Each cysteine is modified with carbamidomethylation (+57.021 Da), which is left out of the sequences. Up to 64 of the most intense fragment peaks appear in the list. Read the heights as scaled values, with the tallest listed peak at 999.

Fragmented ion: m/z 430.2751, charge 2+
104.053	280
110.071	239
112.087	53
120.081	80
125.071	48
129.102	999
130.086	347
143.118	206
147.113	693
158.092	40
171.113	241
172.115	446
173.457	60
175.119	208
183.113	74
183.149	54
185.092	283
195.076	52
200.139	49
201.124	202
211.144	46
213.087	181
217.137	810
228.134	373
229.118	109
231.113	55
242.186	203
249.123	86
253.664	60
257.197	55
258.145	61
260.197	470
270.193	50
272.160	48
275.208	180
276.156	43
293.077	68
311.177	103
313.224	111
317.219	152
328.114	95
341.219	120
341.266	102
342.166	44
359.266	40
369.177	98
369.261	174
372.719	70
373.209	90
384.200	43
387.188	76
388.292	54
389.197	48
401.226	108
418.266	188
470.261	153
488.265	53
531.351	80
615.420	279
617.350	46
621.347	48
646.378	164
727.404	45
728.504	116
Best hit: MIGGLLKK [very strong]
Chemical formula: C39H74N10O9S
Error: -0.5 ppm
Cleavages seen: 5 of 7
Source protein: Protein translocase subunit SecA (secA, D5RFL2)
Protein positions: 1-8
Species: Fusobacterium nucleatum
Neutral mass: 858.536 Da
What each peak is:
- 104.05: M immonium
- 129.10: y1-H2O
- 130.09: y1-NH3
- 147.11: y1
- 217.14: a2
- 228.13: internal-IGG
- 257.20: y2-H2O
- 275.21: y2
- 341.22: internal-IGGL
- 388.29: y3
- 615.42: y6
- 728.50: y7
Further peaks fit a co-eluting peptide: DPDITGIK (2+), giving b2 213.09, y2 260.20, y3 317.22, b3 328.11, y4 418.27, y5 531.35, y6 646.38

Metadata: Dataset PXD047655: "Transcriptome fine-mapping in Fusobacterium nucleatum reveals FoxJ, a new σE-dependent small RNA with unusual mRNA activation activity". Taxon: Fusobacterium nucleatum subsp. nucleatum ATCC 23726. Sample details: strain: ATCC 23726; material: cells; genome: NZ_CP028109.1. Peptides were produced with trypsin as the protease. Fragmentation: HCD; instrument: Orbitrap Fusion.